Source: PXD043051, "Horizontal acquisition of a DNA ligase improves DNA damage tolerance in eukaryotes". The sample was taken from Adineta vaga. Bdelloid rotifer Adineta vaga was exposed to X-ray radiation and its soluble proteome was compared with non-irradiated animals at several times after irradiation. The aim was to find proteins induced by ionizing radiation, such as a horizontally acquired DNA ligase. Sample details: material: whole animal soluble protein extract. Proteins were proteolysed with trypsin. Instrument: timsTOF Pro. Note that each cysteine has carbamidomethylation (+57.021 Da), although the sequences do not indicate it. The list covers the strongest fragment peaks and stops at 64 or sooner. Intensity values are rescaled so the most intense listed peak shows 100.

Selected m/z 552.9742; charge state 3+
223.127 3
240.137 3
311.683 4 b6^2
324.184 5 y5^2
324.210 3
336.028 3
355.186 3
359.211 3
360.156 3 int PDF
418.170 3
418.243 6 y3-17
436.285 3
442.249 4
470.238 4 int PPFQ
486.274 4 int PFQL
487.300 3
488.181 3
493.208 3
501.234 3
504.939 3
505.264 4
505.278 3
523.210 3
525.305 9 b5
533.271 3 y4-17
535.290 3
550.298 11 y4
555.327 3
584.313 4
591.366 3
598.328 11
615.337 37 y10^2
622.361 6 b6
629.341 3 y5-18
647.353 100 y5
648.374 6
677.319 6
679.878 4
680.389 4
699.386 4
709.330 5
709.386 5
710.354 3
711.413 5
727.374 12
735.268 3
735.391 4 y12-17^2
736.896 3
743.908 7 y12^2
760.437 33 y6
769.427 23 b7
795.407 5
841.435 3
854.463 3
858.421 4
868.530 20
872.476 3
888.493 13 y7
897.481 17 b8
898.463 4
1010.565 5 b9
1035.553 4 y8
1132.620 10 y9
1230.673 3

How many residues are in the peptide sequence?
Peptide length = 14 residues.

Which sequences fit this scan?
GIEKPPFQLPDFIR
Est. probability: 99%
Runners-up: none found